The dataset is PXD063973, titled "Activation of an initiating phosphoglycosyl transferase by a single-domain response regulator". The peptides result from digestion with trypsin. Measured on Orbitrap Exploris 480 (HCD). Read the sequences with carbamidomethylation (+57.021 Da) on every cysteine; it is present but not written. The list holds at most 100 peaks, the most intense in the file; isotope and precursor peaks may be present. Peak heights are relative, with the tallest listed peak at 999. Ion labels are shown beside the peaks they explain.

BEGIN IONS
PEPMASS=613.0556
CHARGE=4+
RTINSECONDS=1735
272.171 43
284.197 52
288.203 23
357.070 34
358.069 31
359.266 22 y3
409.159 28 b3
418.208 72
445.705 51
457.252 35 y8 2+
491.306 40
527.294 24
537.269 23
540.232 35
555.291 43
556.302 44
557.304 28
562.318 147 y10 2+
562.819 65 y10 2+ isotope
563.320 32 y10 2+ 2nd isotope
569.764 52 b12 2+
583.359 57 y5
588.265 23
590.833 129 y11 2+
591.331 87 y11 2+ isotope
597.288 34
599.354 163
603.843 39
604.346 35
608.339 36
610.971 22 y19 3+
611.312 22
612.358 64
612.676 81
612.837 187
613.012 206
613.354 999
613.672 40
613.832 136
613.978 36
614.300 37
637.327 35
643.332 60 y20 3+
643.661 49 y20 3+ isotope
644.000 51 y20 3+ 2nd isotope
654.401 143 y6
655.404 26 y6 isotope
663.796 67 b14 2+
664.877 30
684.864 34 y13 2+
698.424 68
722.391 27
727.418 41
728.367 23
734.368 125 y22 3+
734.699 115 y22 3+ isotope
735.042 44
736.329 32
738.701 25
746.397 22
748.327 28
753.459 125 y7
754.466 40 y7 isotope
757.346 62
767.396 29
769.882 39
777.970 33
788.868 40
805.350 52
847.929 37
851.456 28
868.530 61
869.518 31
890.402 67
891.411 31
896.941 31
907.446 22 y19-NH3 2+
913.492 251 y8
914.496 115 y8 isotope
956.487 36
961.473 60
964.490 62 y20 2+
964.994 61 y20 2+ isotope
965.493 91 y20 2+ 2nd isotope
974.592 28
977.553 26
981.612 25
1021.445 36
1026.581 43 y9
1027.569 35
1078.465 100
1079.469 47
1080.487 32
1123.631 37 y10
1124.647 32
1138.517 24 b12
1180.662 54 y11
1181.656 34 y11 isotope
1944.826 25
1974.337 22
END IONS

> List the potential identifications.
1) TFCIPHGGGGPGMGPICVASHLVK - very high, 99%

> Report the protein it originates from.
Glycine dehydrogenase (decarboxylating) (gcvP, Q1D7X2), residues 712 to 735.

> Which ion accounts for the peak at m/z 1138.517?
The peak at m/z 1138.517 is assigned to b12, which represents the first 12 residues (TFCIPHGGGGPG), charge 1+.

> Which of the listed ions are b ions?
b3, b12 and b14.

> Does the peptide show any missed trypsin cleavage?
Missed cleavages: none.